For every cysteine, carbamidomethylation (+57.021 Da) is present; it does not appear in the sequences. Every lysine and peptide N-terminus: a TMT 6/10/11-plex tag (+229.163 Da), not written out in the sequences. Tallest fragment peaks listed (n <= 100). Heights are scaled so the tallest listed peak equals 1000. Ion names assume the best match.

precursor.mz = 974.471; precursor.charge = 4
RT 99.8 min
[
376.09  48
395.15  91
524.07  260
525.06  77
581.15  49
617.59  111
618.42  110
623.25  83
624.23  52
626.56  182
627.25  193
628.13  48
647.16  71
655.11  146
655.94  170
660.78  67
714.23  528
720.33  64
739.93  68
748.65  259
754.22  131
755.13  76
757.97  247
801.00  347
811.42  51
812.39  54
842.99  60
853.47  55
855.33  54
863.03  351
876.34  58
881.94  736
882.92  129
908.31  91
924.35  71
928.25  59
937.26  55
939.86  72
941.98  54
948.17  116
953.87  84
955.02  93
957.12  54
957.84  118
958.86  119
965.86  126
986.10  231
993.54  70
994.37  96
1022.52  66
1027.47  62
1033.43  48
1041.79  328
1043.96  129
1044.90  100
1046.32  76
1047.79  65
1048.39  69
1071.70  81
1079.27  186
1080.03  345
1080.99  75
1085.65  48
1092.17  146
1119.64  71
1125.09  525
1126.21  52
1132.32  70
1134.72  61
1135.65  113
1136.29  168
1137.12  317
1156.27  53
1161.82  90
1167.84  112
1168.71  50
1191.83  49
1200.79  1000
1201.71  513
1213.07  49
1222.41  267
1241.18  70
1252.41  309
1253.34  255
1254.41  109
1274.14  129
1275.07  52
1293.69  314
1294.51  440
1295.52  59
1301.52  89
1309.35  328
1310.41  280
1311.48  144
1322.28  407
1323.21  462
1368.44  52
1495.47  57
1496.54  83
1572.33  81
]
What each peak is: 1200.79: b_21²⁺, 1322.28: b_23²⁺, 1080.03: b_19²⁺, 1309.35: y_11, 1293.69: b_22²⁺, 1252.41: y_10, 1310.41: y_11+i, 524.07: y_4, 1253.34: y_10+i, 626.56: y_10²⁺, 1136.29: b_20²⁺, 754.22: y_6, 1043.96: b_18²⁺, 957.84: b_16²⁺, 395.15: y_3, 623.25: y_5, 525.06: y_4+i, 755.13: y_6+i, 993.54: b_17²⁺, 1132.32: y_20²⁺, 1495.47: y_12, 855.33: b_5
Best candidate: SEVFYPGETVVHGPGEATALEWGPNTWMVEYGR, firm
Mods: only the fixed ones
Explained intensity: 31%
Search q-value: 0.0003
Protein: Sigma non-opioid intracellular receptor 1 (Sigmar1, O55242)

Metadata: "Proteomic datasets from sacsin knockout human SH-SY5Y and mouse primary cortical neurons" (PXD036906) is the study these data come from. The specimen is from Mus musculus. Digest: trypsin. For these spectra the fragmentation method was CID. Fragment masses are of low resolution, good to about 0.5 m/z.